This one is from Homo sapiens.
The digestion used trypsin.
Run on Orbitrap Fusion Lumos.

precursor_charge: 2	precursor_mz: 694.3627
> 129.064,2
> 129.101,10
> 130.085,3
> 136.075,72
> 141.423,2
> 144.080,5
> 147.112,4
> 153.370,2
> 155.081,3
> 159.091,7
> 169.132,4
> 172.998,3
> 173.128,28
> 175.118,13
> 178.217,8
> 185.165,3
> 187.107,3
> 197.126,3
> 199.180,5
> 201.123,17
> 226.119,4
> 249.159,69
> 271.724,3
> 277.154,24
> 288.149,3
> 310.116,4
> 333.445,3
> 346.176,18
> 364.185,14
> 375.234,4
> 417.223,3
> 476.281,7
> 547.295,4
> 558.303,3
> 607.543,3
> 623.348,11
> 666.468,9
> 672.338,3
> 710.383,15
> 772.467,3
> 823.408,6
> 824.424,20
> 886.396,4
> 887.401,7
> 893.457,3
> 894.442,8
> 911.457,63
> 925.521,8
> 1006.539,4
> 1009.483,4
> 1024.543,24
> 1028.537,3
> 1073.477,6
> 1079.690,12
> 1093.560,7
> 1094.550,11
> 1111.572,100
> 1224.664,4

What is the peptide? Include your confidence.
YLSLSNSFTSLR
ID confidence: confident
Next best: none

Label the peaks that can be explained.
y_1 175.118
y_3 375.234
y_4 476.281
y_5 623.348
y_6 710.383
y_7 824.424
y_8 911.457
y_9 1024.543
y_10 1111.572
y_11 1224.664
b_2 277.154
b_3 364.185
y_10-H2O 1093.560
y_10-NH3 1094.550
b_3-H2O 346.176
b_8-H2O 894.442
a_2 249.159
internal LS-CO 173.128
internal LS 201.123
immonium Y 136.075

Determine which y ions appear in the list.
y1, y3, y4, y5, y6, y7, y8, y9, y10 and y11.